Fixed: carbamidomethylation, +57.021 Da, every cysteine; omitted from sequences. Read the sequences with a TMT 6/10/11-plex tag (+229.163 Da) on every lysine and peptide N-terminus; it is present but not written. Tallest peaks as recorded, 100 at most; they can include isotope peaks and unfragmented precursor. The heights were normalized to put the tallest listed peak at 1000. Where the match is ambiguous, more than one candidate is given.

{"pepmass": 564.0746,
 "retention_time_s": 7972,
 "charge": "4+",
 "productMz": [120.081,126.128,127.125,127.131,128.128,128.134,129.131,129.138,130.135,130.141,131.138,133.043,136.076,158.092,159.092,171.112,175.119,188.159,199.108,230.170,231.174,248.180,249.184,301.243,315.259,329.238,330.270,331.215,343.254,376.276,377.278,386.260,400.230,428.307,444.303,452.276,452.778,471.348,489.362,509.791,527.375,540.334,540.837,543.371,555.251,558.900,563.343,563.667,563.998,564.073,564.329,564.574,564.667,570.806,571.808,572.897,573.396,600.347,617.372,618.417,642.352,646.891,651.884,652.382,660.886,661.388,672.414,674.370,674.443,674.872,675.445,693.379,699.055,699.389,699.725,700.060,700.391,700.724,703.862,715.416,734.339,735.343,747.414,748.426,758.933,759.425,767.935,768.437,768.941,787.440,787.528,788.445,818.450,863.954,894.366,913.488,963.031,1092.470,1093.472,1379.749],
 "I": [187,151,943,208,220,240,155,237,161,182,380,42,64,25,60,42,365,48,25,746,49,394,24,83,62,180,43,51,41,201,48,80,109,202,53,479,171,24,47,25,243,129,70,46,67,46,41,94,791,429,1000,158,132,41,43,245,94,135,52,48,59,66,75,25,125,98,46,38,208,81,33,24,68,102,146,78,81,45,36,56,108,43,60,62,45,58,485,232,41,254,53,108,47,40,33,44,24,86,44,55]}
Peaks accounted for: 175.119 = y1 +R | 555.251 = y8^2+ | 863.954 = y11^2+ +FIK | 913.488 = y12^2+ +V | 963.031 = y13^2+ +V | 642.352 = y13^3+ | 329.238 = b1 +V | 428.307 = b2 +V | 527.375 = b3 +V | 674.443 = b4 +F | 787.528 = b5 +I | 572.897 = b6^2+ +K | 158.092 = y1-17 | 734.339 = y5-17 | 894.366 = y6-17 | 1092.470 = y8-17 | 301.243 = a1 | 564.073 = prec^4+ | 618.417 = int(FIK) | 120.081 = Imm-F | 133.043 = Imm-C(cam) | 136.076 = Imm-Y | 230.170 = tag ion | 126.128 = reporter | 127.125 = reporter | 127.131 = reporter | 128.128 = reporter | 128.134 = reporter | 129.131 = reporter | 129.138 = reporter | 130.135 = reporter | 130.141 = reporter | 131.138 = reporter | 231.174 = tag ion iso1 | 573.396 = b6^2+ iso1 | 675.445 = b4 iso1 | 735.343 = y5-17 iso1 | 1093.472 = y8-17 iso1
Assignment: VVVFIKPTCPYCRR
Confidence: confident, 99%
Modifications: only the fixed ones
Formula: C97[13C]8H171N25[15N]2O23S2
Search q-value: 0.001
Species: Homo sapiens
Measured neutral mass: 2252.269 Da
Order taken from the database: P7-R13

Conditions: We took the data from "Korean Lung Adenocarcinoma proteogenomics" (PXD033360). This sample is of Homo sapiens origin. Recorded for this sample: material: lung tissue; clinical group: never-smoker lung adenocarcinoma without EGFR or ALK alteration; extract: tryptic peptides, high-pH reversed-phase fraction, global proteome; fraction: 12. The sample was digested using trypsin. Precursors were fragmented using HCD; instrument: Q Exactive.